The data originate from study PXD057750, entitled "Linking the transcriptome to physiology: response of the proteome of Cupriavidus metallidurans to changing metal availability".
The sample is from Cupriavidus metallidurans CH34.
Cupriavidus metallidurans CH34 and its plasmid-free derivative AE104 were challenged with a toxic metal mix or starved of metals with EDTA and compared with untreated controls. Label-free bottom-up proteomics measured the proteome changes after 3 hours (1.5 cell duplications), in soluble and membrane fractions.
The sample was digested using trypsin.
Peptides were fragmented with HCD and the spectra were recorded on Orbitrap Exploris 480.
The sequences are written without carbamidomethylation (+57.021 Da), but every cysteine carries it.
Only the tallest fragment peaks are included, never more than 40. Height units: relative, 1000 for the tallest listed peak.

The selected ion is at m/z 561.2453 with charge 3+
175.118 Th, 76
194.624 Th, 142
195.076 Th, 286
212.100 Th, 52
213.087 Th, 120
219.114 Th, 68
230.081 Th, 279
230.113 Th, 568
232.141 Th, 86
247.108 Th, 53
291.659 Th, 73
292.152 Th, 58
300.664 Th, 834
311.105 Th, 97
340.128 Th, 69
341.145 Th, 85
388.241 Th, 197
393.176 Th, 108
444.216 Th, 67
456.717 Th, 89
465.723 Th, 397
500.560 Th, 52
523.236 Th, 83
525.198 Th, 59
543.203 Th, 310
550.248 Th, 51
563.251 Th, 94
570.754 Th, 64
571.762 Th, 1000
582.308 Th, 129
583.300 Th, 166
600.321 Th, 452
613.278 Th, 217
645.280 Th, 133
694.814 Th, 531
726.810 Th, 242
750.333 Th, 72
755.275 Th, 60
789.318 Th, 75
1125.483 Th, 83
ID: TQYM[+15.9949]PDQSDPDRGR 0.99
Modifications: oxidation on M4
Elemental formula: C67H104N22O27S
Precursor mass error: -1.3 ppm
Matched intensity: 84%
Backbone bonds with an ion: 9 of 13
Source protein: Protein ApaG (apaG, Q1LIH9)
Protein's organism: Cupriavidus metallidurans
Precursor neutral mass: 1680.714 Da
Explained peaks: y10 2+ 571.762, y5 2+ 300.664, b2 230.113, y12-CH4SO 2+ 694.814, y5 600.321, y8 2+ 465.723, int PDQSD 543.203, y12 2+ 726.810, y11-CH4SO 2+ 613.278, y3 388.241, y5-NH3 583.300, y3 2+ 194.624, y11 2+ 645.280, y5-H2O 582.308, b2-NH3 213.087, b3 393.176, int YM[+15.9949] 311.105, y10-NH3 2+ 563.251, y8-H2O 2+ 456.717, y2 232.141, int PDQ 341.145, y10-NH3 1125.483, y9 2+ 523.236, y1 175.118, y5-H2O 2+ 291.659, y5-NH3 2+ 292.152, b2-H2O 212.100